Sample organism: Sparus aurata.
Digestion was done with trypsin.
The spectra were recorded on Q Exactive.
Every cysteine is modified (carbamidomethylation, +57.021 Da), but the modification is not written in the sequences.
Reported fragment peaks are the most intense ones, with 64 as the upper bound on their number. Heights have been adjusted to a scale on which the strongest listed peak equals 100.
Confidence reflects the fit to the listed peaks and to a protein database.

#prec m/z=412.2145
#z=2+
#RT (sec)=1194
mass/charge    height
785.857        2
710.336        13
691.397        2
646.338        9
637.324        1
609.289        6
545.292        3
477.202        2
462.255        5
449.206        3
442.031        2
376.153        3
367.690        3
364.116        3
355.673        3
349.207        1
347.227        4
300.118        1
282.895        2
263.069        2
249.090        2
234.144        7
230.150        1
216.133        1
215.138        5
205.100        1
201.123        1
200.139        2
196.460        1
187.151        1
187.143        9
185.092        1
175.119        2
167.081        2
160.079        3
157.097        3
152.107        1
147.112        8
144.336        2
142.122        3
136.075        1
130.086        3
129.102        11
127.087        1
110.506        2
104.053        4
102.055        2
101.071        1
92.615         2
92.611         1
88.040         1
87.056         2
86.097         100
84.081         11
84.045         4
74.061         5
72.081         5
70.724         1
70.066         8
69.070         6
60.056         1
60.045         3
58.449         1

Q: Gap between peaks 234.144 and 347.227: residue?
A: A residue mass of 113.084, that of leucine or isoleucine (L/I), matches the observed gap of 113.083.

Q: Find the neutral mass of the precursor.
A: In daltons, 822.414, from (m/z − 1.00728) × 2.

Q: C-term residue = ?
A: K, that is, lysine.

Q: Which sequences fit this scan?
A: ITM(+15.99)DISK (prob. 99%)

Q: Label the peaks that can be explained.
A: y1 +K = 147.112 | y2 +S = 234.144 | y3 +I = 347.227 | y4 +D = 462.255 | y5 +M(+15.99) = 609.289 | y6 +T = 710.336 | y6²⁺ = 355.673 | b2 +IT = 215.138 | b4 +M(+15.99)D = 477.202 | y1-H2O = 129.102 | y1-NH3 = 130.086 | y2-H2O = 216.133 | y5-CH4SO = 545.292 | y6-CH4SO = 646.338 | a2 = 187.143 | a4 = 449.206 | IS internal = 201.123 | TM(+15.99) internal = 249.090 | M(+15.99)D internal = 263.069 | TM(+15.99)D internal = 364.116 | M(+15.99)DI internal = 376.153 | S immonium = 60.045 | T immonium = 74.061 | K-NH3 immonium = 84.081 | L/I immonium = 86.097 | D immonium = 88.040 | M immonium = 104.053

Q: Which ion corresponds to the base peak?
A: m/z 86.097, ion L/I immonium, the immonium ion of leucine or isoleucine.

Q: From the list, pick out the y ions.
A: y1, y2, y3, y4, y5 and y6.

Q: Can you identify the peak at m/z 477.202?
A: m/z 477.202 is b4: the first 4 residues (ITMD), charge 1+.